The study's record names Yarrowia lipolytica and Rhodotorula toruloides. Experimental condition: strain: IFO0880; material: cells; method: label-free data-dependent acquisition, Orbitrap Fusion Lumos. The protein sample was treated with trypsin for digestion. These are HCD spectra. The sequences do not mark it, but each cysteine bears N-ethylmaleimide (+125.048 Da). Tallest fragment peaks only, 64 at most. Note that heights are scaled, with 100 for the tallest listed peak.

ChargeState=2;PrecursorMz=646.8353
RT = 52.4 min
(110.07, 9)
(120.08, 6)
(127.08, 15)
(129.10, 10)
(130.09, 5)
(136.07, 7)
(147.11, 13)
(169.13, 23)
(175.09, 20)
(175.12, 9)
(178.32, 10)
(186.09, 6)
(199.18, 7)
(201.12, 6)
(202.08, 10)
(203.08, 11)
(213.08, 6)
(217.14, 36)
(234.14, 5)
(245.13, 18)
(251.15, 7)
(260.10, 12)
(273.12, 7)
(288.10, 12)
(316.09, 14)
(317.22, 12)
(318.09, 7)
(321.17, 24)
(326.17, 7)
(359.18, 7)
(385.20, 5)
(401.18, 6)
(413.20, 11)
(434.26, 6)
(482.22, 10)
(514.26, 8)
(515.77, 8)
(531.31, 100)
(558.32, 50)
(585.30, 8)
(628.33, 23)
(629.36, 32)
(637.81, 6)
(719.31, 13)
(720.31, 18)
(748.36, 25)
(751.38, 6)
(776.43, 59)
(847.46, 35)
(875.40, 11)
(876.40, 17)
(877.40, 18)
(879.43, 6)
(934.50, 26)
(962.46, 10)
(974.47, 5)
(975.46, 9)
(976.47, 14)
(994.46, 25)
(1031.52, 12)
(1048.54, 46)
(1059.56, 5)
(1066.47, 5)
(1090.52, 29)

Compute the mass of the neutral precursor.
From (m/z − 1.00728) × 2 we get 1291.656 Da.

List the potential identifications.
LMNSAFAPSNLK
How sure: 0.99

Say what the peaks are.
147.11 (y1), 558.32 (y5), 629.36 (y6), 776.43 (y7), 847.46 (y8), 934.50 (y9), 1048.54 (y10), 245.13 (b2), 359.18 (b3), 129.10 (y1-H2O), 130.09 (y1-NH3), 1031.52 (y10-NH3), 515.77 (y10-H2O 2+), 217.14 (a2), 273.12 (int NSA), 120.08 (F immonium)

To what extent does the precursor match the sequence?
Theory gives m/z 646.8370; the error is then -2.6 ppm.

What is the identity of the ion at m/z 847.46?
Peak m/z 847.46 -> y8: the last 8 residues (AFAPSNLK), charge 1+.

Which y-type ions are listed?
y1, y5, y6, y7, y8, y9 and y10.